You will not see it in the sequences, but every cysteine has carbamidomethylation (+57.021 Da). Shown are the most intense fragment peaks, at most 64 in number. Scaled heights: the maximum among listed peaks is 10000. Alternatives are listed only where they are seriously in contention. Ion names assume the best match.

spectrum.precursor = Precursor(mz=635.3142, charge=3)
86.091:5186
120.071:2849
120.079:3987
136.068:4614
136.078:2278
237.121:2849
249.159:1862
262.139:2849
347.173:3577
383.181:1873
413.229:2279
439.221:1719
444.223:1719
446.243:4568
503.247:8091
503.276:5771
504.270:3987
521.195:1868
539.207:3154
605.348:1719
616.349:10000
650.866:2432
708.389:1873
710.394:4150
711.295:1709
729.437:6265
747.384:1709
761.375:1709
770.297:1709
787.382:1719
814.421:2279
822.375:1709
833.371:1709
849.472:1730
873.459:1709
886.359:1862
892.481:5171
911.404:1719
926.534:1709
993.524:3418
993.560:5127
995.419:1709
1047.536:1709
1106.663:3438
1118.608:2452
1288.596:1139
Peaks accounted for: 347.173 [y3 +GDR] | 446.243 [y4 +V] | 503.247 [y5 +G] | 616.349 [y6 +L] | 729.437 [y7 +I] | 892.481 [y8 +Y] | 993.524 [y9 +T] | 539.207 [b5] | 1288.596 [b11] | 521.195 [b5-H2O] | 136.078 [Imm-Y]
Top candidate: SCAGYCVITYILGVGDR (confidence 0.90)
PTMs: only the fixed ones
Formula: C82H130N22O26S2
Share of listed intensity explained: 36%
Protein: Phosphatidylinositol 3-kinase catalytic subunit type 3 (PIK3C3, Q8NEB9)
Organism: Homo sapiens
Residues the ladder does not order: S1-Y5, C6-I8, G15-R17

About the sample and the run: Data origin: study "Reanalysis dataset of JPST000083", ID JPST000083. The sample under study is from Homo sapiens. Experimental condition: strain: 414C2 induced pluripotent stem cell line; material: cells. The protease used was trypsin. Mass spectrometer used: TripleTOF 5600.